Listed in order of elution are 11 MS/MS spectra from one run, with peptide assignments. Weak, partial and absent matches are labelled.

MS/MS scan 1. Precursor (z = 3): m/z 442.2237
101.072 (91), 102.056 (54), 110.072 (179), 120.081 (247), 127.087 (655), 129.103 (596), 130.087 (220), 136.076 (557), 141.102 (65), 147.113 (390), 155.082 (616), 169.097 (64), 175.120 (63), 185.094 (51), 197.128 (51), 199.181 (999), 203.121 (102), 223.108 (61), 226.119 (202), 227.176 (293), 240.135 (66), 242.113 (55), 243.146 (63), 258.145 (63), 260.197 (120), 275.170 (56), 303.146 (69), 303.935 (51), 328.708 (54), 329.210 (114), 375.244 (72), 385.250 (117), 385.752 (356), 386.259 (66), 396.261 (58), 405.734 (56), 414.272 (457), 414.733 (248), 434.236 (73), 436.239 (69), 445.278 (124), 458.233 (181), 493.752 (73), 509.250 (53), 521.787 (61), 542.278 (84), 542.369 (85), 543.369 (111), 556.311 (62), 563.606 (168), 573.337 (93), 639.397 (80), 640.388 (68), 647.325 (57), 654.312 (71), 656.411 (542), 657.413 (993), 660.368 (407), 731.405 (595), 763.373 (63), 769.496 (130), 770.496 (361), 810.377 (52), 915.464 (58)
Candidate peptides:
* GPSPAPLHQHHF | probable, 90%
Elemental formula: C61H85N19O15
Calculated mass: 1323.6473 Da
Error: +1.5 ppm
Explained intensity: 19%
Bond coverage: 5 of 11
Taxon: Mus musculus
Neutral mass: 1323.649 Da
Explained peaks:
101.072,immonium Q
110.072,immonium H
120.081,immonium F
127.087,a2
155.082,b2
242.113,b3
303.146,y2
458.233,y7^2
493.752,y8^2
542.278,y9^2
915.464,y7
Likely also present: LLNKPGLK (2+, m/z 441.79): y1 147.113, b2 227.176, y2 260.197, y4 414.272, y5 542.369, y6 656.411, y7 769.496

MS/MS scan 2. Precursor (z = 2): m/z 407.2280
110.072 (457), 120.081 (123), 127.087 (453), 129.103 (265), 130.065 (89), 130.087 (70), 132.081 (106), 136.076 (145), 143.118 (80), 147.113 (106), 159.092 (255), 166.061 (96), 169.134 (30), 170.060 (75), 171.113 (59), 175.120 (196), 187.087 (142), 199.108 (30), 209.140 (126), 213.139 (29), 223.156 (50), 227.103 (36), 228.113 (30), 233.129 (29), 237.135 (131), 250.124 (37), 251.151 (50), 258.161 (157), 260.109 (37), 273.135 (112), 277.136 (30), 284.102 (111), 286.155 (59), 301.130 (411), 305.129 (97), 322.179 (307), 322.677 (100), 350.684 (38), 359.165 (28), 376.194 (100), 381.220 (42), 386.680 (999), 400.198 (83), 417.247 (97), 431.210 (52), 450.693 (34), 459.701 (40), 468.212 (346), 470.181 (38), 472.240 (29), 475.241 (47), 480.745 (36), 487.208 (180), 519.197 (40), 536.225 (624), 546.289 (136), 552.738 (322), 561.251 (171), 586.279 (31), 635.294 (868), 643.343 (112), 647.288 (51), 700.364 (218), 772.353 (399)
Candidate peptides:
* LGPEIER | probable, 90%
Elemental formula: C35H60N10O12
Calculated mass: 812.4392 Da
Error: +2.7 ppm
Explained intensity: 13%
Bond coverage: 5 of 6
Taxon: Mus musculus
Neutral mass: 812.441 Da
Explained peaks:
143.118,a2
171.113,b2
175.120,y1
286.155,y2-H2O
322.179,y5^2
350.684,y6^2
417.247,y3
546.289,y4
643.343,y5
700.364,y6
Likely also present: VWYHVC(cam)SNR (3+, m/z 407.53): y3 376.194, y4 536.225, b4 586.279, y5 635.294, y6 772.353

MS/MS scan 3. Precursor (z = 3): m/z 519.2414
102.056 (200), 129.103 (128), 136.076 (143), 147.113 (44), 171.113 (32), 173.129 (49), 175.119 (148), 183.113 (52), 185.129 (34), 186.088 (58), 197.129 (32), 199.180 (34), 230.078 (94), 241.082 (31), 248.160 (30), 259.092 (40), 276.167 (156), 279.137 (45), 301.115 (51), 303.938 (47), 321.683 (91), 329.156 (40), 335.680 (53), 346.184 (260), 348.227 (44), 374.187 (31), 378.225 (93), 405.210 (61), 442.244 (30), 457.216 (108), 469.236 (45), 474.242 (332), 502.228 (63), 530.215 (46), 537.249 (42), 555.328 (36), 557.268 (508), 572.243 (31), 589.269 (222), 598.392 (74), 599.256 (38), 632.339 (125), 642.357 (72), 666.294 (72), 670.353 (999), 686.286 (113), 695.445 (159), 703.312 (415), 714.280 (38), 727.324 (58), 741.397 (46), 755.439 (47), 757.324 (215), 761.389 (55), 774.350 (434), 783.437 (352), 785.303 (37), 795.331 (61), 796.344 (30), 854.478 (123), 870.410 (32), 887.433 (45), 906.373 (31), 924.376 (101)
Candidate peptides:
* KNMYEEEINETR | probable, 90%
Elemental formula: C64H102N18O25S
Calculated mass: 1554.6984 Da
Error: +2.5 ppm
Explained intensity: 17%
Bond coverage: 8 of 11
Taxon: Mus musculus
Neutral mass: 1554.702 Da
Explained peaks:
102.056,immonium E
136.076,immonium Y
175.119,y1
276.167,y2
374.187,b3
405.210,y3
502.228,y4-NH3
537.249,b4
632.339,y5
666.294,b5
795.331,b6
906.373,b7-H2O
924.376,b7

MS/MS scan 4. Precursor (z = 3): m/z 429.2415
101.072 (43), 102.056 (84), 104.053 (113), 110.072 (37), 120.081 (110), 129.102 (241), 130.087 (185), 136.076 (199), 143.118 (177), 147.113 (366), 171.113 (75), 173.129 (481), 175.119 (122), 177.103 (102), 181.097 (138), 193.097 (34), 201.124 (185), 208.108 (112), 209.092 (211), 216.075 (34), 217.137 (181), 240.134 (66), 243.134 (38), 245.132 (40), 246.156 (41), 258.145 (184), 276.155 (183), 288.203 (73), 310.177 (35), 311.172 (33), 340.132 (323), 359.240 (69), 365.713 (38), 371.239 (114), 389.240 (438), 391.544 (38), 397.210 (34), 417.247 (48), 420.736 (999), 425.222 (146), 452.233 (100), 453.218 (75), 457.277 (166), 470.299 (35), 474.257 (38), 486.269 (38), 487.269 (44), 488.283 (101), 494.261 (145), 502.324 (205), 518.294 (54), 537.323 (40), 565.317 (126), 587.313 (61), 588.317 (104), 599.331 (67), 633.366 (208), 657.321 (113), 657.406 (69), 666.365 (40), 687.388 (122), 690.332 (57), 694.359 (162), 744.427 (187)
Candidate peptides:
* KELVEAQELAR | probable, 90%
Elemental formula: C55H96N16O19
Calculated mass: 1284.7038 Da
Error: -0.8 ppm
Explained intensity: 9%
Bond coverage: 6 of 10
Taxon: Mus musculus
Neutral mass: 1284.703 Da
Explained peaks:
101.072,immonium Q
102.056,immonium E
175.119,y1
240.134,b2-H2O
246.156,y2
258.145,b2
359.240,y3
470.299,b4
488.283,y4

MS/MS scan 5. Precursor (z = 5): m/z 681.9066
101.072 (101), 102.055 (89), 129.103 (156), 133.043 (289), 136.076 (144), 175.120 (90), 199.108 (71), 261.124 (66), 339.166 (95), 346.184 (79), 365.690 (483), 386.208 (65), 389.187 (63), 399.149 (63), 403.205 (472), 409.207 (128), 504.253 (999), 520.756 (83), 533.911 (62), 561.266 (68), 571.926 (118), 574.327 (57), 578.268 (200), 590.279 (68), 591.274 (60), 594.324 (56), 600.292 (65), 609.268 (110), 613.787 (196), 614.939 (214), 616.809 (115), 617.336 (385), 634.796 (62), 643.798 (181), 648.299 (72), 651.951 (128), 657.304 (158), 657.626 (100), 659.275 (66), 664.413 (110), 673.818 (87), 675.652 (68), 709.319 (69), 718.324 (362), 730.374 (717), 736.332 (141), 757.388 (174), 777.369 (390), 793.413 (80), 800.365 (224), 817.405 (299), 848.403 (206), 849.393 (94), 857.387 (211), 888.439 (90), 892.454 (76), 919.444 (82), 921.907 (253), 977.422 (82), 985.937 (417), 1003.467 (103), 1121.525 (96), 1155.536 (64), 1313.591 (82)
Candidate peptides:
* KAADAHVDAHYYEQNEQPTGTC(cam)AAC(cam)ITGGNR | secure, 99%
Elemental formula: C140H213N45O51S2
Calculated mass: 3404.4899 Da
Error: +2.0 ppm
Explained intensity: 55%
Bond coverage: 15 of 30
Taxon: Mus musculus
Neutral mass: 3404.497 Da
Explained peaks:
101.072,immonium Q
102.055,immonium E
133.043,immonium C(cam)
136.076,immonium Y
175.120,y1
199.108,internal PT
346.184,y3
386.208,b4
389.187,y7^2
403.205,y4
504.253,y5
533.911,b14^3
571.926,b15^3
590.279,b11^2
614.939,b16^3
617.336,y6
657.626,b17^3
709.319,y14-H2O^2
718.324,y14^2
736.332,b13^2
777.369,y7
800.365,b14^2
848.403,y8
857.387,b15^2
919.444,y9
921.907,b16^2
977.422,b17-NH3^2
985.937,b17^2

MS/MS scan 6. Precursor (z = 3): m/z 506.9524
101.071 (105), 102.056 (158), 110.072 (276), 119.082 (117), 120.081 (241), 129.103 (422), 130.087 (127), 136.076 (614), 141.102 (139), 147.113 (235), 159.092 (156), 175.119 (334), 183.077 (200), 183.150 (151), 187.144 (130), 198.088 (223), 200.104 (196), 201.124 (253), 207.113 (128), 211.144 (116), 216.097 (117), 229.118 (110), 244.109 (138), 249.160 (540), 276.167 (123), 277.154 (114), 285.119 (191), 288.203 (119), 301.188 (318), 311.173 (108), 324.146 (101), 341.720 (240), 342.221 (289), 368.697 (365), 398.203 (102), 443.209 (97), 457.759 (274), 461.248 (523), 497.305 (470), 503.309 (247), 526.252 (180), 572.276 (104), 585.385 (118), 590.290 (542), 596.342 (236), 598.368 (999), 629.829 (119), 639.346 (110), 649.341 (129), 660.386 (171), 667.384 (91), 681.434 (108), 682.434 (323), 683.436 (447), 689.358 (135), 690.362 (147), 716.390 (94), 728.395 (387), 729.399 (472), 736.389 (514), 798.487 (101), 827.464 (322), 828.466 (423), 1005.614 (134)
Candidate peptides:
* AQGWAPLKAPPTPGK | probable, 90%
Elemental formula: C71H111N19O18
Calculated mass: 1517.8354 Da
Error: -0.1 ppm
Explained intensity: 18%
Bond coverage: 7 of 14
Taxon: Mus musculus
Neutral mass: 1517.835 Da
Explained peaks:
101.071,immonium Q
129.103,y1-H2O
130.087,y1-NH3
147.113,y1
159.092,immonium W
183.077,b2-NH3
200.104,b2
301.188,y3
443.209,b4
503.309,y10^2
596.342,y6
660.386,y13^2
667.384,y7
1005.614,y10
Likely also present: TIRDLEVVEGSAAR (3+, m/z 505.94): y1 175.119, y5 461.248, y6 590.290, y7 689.358, b6 728.395, b7 827.464

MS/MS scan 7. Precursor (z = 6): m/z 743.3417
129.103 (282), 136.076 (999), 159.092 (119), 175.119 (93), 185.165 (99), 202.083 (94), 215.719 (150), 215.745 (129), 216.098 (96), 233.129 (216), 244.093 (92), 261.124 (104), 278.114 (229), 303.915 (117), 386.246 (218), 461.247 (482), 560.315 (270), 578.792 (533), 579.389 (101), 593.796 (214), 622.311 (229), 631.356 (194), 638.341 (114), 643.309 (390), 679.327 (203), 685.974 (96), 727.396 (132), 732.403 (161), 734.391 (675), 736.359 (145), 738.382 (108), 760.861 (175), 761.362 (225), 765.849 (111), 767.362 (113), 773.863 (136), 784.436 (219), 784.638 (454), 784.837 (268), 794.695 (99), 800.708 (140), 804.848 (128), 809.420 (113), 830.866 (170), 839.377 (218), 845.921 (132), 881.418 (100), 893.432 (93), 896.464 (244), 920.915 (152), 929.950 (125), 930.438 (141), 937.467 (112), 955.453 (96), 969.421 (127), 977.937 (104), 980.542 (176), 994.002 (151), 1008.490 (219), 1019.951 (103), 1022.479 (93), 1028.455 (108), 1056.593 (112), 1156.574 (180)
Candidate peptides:
* QIHMVHKPDEDTDMYNTPYTYNAGLYNSPYSAQSHPAAK | probable, 90%
Elemental formula: C196H284N52O64S2
Calculated mass: 4454.0008 Da
Error: +1.3 ppm
Explained intensity: 43%
Bond coverage: 15 of 38
Neutral mass: 4454.007 Da
Explained peaks:
129.103,y1-H2O
136.076,immonium Y
386.246,y4
578.792,y11^2
622.311,y12^2
679.327,y13^2
685.974,b17^3
738.382,y7
760.861,y14^2
761.362,y14^2 isotope
773.863,b13^2
800.708,y22^3
809.420,y8
830.866,b14-NH3^2
839.377,b14^2
845.921,y16^2
881.418,y17^2
896.464,y9
920.915,b15^2
929.950,y18-NH3^2
969.421,b16-NH3^2
977.937,b16^2
1019.951,b17-NH3^2
1028.455,b17^2
1156.574,y11

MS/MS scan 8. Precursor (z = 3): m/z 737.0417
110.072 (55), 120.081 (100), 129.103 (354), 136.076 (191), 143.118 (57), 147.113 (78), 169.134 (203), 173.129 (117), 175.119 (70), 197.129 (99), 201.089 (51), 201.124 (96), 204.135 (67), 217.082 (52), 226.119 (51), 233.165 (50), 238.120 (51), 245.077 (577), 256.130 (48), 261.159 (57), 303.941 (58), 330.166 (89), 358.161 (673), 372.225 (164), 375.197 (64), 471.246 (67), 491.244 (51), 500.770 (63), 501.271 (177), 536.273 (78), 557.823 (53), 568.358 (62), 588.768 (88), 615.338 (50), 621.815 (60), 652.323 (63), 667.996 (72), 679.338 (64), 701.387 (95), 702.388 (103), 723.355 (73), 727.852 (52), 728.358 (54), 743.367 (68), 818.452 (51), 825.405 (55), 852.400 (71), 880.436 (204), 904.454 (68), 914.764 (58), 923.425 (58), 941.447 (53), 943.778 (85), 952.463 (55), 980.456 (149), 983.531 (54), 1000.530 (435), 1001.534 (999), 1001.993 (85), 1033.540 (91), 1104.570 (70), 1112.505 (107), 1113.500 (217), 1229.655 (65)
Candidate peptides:
* HTVWQAEQPVSQMTTLPQK | probable, 90%
Elemental formula: C97H153N27O30S
Calculated mass: 2208.0997 Da
Error: +1.6 ppm
Explained intensity: 17%
Bond coverage: 8 of 18
Taxon: Mus musculus
Neutral mass: 2208.103 Da
Explained peaks:
110.072,immonium H
129.103,y1-H2O
147.113,y1
372.225,y3
615.338,y11^2
652.323,b5
723.355,b6
818.452,y7
852.400,b7
952.463,a8
980.456,b8
1033.540,y9
1229.655,y11

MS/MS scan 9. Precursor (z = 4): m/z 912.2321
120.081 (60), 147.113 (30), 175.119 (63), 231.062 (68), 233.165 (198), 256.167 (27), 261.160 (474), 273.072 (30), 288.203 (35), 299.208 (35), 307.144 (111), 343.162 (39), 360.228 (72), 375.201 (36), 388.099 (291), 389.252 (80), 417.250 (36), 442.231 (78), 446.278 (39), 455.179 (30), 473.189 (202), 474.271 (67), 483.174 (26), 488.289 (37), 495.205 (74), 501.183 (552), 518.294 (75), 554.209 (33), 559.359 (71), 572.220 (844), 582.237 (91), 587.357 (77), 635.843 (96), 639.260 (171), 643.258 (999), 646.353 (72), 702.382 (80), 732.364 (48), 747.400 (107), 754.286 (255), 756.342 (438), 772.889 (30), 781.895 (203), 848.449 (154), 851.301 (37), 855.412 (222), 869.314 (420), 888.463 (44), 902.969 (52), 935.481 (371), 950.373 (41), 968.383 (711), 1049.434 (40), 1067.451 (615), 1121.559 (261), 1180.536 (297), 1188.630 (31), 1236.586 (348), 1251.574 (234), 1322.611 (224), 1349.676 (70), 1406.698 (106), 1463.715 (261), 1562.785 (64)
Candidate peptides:
* LQDVHVAEGEKLLLQC(cam)QVISDPPATVTWSLNGK | uncertain, 45%
Neutral mass: 3644.899 Da
Explained peaks:
147.113,y1
518.294,y5
635.843,y12^2
1188.630,b21^2
Likely also present: LFVGGLDWSTTQETLR (2+, m/z 911.97): y1 175.119, b2 261.160, y2 288.203, b3 360.228, y3 389.252, b4 417.250, b5 474.271, b6 587.357, y5 646.353, b7 702.382, y6 747.400, y7 848.449, b8 888.463, y8 935.481, y9 1121.559, y10 1236.586, y11 1349.676, y12 1406.698, y13 1463.715, y14 1562.785

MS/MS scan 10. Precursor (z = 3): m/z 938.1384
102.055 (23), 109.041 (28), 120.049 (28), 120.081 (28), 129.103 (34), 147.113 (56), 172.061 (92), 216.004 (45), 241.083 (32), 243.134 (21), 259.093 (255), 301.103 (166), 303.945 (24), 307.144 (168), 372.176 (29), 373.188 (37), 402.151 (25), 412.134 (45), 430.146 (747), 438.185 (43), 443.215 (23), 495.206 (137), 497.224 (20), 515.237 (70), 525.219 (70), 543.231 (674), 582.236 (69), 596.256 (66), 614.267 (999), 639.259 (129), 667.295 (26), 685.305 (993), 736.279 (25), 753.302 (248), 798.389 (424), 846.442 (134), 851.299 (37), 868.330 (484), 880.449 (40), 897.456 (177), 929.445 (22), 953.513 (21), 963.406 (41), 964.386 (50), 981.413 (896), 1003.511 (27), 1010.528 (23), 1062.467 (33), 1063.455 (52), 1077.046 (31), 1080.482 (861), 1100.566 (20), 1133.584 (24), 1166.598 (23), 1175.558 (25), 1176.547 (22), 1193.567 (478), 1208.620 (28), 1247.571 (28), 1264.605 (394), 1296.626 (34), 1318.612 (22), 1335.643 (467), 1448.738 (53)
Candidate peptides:
* SSPFQLFGSPHGEDLLFTDAAHGLLR | uncertain, 60%
Neutral mass: 2811.393 Da
Explained peaks:
102.055,immonium E
120.081,immonium F
953.513,y9
1003.511,y19^2
1077.046,y20^2
1100.566,y10
1133.584,y21^2

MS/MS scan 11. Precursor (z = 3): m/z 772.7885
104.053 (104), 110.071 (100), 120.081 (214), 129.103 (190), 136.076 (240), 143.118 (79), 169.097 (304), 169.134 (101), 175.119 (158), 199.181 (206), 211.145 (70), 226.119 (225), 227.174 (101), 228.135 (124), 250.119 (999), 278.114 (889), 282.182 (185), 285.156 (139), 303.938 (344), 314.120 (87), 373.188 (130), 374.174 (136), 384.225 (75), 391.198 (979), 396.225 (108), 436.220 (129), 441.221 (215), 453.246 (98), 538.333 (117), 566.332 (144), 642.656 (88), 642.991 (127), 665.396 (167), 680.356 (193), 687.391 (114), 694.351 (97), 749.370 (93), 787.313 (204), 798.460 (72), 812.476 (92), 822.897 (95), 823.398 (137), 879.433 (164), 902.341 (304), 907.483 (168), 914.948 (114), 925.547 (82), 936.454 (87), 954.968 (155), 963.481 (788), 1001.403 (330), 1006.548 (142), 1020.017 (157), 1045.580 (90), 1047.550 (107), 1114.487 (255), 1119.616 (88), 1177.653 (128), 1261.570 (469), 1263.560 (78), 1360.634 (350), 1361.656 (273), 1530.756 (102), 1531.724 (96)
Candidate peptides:
* LITSDKKVQAILVNIFGGIMR | probable, 90%
Elemental formula: C105H182N28O28S
Calculated mass: 2315.3399 Da
Error: +1.6 ppm
Explained intensity: 11%
Bond coverage: 6 of 20
Taxon: Mus musculus
Neutral mass: 2315.344 Da
Explained peaks:
104.053,immonium M
120.081,immonium F
175.119,y1
199.181,a2
227.174,b2
680.356,y6
907.483,y8
1006.548,y9
1045.580,y19^2
1119.616,y10
Likely also present: NYLPAINGIVFLVDC(cam)ADHER (3+, m/z 772.72): b2 278.114, b3 391.198, y3 441.221, y6 787.313, y7 902.341, y8 1001.403, y9 1114.487, y11 1360.634

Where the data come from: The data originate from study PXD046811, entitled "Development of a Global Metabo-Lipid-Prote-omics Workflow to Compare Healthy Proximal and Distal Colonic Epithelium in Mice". Sample species: Mus musculus. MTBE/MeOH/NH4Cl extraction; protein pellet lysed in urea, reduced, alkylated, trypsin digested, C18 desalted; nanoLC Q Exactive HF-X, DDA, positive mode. Proteolytic enzyme: trypsin. The mass spectrometer used was Q Exactive HF-X, with HCD as the fragmentation method.